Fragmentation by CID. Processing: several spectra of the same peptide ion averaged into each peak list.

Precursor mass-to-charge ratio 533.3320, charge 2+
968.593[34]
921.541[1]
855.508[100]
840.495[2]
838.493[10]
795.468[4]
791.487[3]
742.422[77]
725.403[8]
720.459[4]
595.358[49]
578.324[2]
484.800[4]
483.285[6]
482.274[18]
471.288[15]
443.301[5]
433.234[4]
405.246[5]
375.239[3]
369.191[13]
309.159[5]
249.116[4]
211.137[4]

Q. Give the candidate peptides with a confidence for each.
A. PLLFLLHGR [almost certain]

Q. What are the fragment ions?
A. [(211.137, "b2"), (369.191, "y3"), (443.301, "a4"), (471.288, "b4"), (482.274, "y4"), (483.285, "y4 M+1"), (484.800, "y8^2"), (578.324, "y5-NH3"), (595.358, "y5"), (725.403, "y6-NH3"), (742.422, "y6"), (838.493, "y7-NH3"), (855.508, "y7"), (968.593, "y8")]

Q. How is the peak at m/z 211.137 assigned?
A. m/z 211.137, ion b2, the first 2 residues (PL), charge 1+.